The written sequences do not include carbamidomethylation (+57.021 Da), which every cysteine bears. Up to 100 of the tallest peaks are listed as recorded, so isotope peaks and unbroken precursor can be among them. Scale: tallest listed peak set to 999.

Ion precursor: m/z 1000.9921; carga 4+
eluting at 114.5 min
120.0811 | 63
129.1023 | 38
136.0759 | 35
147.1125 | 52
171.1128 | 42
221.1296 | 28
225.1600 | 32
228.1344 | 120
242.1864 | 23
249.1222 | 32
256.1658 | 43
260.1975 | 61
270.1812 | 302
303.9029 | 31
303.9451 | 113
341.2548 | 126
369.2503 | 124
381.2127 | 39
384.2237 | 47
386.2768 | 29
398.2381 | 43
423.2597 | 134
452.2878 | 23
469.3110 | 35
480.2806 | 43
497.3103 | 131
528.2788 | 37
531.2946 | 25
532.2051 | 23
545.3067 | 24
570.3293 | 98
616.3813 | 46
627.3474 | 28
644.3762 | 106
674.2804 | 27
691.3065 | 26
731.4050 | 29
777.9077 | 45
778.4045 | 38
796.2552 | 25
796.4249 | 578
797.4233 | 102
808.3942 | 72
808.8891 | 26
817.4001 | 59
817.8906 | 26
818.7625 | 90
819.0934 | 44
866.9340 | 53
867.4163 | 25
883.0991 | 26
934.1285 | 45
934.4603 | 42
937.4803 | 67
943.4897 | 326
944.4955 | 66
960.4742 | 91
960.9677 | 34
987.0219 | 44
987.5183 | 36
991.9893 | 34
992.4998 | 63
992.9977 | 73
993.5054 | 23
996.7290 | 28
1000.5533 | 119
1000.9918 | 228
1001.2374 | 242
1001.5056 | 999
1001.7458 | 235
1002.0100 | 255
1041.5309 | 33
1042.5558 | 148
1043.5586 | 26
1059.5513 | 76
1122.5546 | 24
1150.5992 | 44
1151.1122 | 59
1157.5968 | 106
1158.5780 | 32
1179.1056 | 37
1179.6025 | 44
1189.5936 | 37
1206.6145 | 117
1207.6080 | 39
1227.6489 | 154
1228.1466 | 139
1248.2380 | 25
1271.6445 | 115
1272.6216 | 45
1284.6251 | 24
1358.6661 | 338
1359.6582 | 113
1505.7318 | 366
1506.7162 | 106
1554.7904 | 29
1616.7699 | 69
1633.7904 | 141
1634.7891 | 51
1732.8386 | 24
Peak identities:
147.1125	y1
260.1975	y2
1732.8386	y15
866.9340	y15++
991.9893	y17++
1041.5309	y18++
171.1128	b2
960.4742	b17++
1284.6251	b23++
129.1023	y1-H2O
242.1864	y2-H2O
1157.5968	y20-H2O++
996.7290	precursor-NH3++++
1000.9918	precursor++++
120.0811	F immonium
136.0759	Y immonium
960.9677	b17++ isotope
992.4998	y17++ isotope
992.9977	y17++ 2nd isotope
993.5054	y17++ 3rd isotope
1001.2374	precursor++++ isotope
Leading candidate: AVEEELREIASEPSELHVSYSPDFSTMTHLLENLK
Match confidence: 0.90
PTMs: none | Formula: C175H274N44O61S | Calculated monoisotopic mass: 3999.9412 Da | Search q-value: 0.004 | Protein: Matrilin-4 (Matn4, O89029) | Residues: 530-564 | Taxon: Mus musculus | Precursor neutral mass: 3999.939 Da
Probably co-isolated: IGVVQFSNDVFPEFYLK (2+, m/z 1001.52): b3 270.1812, b4 369.2503, y3 423.2597, b5 497.3103, y4 570.3293, b6 644.3762, b7 731.4050, y6 796.4249, y7 943.4897, y8 1042.5558, b10 1059.5513, b11 1206.6145, y11 1358.6661, y12 1505.7318, y13 1633.7904

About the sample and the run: Species: Mus musculus. Digestion: trypsin. The instrument was Q Exactive HF-X, and the fragmentation method was HCD.